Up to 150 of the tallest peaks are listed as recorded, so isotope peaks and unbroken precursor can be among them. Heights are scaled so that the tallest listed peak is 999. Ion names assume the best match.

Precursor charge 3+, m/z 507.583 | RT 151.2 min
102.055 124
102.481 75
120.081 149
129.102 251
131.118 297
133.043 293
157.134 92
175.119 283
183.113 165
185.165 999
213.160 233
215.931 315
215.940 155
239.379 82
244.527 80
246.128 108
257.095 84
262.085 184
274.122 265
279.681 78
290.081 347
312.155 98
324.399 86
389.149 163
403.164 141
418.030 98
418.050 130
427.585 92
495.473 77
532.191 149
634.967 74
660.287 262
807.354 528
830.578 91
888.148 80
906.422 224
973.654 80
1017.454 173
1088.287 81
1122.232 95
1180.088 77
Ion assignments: y1 at 175.119, y3 at 532.191, y4 at 660.287, y5 at 807.354, y6 at 906.422, b2 at 213.160, y7-H2O at 1017.454, a2 at 185.165, int(LC[Carbamidomethyl]-CO) at 246.128, int(C[Carbamidomethyl]E-CO) at 262.085, int(LC[Carbamidomethyl]) at 274.122, int(C[Carbamidomethyl]E) at 290.081, int(C[Carbamidomethyl]EV) at 389.149, int(LC[Carbamidomethyl]E) at 403.164, imm E at 102.055, imm F at 120.081, imm C(cam) at 133.043
Candidates:
1. LVLC[Carbamidomethyl]EVFKY[Phospho]NR (prob. 0.99)
Mods: carbamidomethylation on C4 and phosphorylation on Y9
Monoisotopic mass: 1519.7258 Da
Explained intensity: 62%
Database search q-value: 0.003
Observed mass: 1519.727 Da
Order not shown by the fragments: L1-V2, L3-E5, Y9-N10

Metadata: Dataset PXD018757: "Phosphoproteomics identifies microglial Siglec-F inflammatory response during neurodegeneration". The sample comes from Mus musculus. The sample: method: TMT labelled, phosphopeptide enrichment, LC-MS/MS; extract: phosphotyrosine enrichment. For digestion, trypsin was used. Ion dissociation was performed by HCD.